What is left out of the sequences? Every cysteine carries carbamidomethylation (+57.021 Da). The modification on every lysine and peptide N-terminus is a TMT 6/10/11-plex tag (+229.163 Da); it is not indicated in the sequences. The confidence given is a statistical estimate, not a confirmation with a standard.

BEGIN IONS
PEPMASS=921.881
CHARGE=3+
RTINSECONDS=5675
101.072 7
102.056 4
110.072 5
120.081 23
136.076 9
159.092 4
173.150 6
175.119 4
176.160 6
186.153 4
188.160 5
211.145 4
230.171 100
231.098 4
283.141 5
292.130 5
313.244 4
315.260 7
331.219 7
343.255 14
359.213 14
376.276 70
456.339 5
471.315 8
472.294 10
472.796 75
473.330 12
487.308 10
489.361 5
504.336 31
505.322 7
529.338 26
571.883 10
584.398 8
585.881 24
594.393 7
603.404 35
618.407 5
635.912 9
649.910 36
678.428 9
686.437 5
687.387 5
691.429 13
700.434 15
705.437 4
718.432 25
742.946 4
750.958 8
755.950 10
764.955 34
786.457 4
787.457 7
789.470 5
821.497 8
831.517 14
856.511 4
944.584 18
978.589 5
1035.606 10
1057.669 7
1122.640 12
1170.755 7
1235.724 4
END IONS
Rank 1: ELKDLLQTELSGFLDVQK
Probability correct: 99%
Molecular formula: C117[13C]12H214N25[15N]3O37; Calculated monoisotopic mass: 2762.6038 Da; Share of listed intensity explained: 76%; Backbone bonds with an ion: 16 of 17; Protein: Protein S100-A1 (S100a1, P56565); Protein positions: 33-50; Species: Mus musculus; Residues the ladder does not order: K3-D4
Identified fragments: {"101.072": "Imm-Q", "102.056": "Imm-E", "120.081": "Imm-F", "230.171": "intact tag", "231.098": "int. TE", "292.130": "int. SGF", "331.219": "a1", "359.213": "b1", "376.276": "y1", "472.294": "b2", "472.796": "b4(2+)", "487.308": "y2-NH3", "504.336": "y2", "529.338": "b5(2+)", "585.881": "b6(2+)", "603.404": "y3", "649.910": "b7(2+)", "691.429": "b8-H2O(2+)", "700.434": "b8(2+)", "718.432": "y4", "755.950": "b9-H2O(2+)", "764.955": "b9(2+)", "821.497": "b10(2+)", "831.517": "y5", "944.584": "b4", "978.589": "y6", "1035.606": "y7", "1057.669": "b5", "1122.640": "y8", "1170.755": "b6", "1235.724": "y9"}

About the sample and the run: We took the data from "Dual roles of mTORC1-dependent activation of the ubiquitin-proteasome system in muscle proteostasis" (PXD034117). Sample: Mus musculus. Sample conditions: material: skeletal muscle. Enzyme used for proteolysis: trypsin. The spectra were recorded on Q Exactive HF.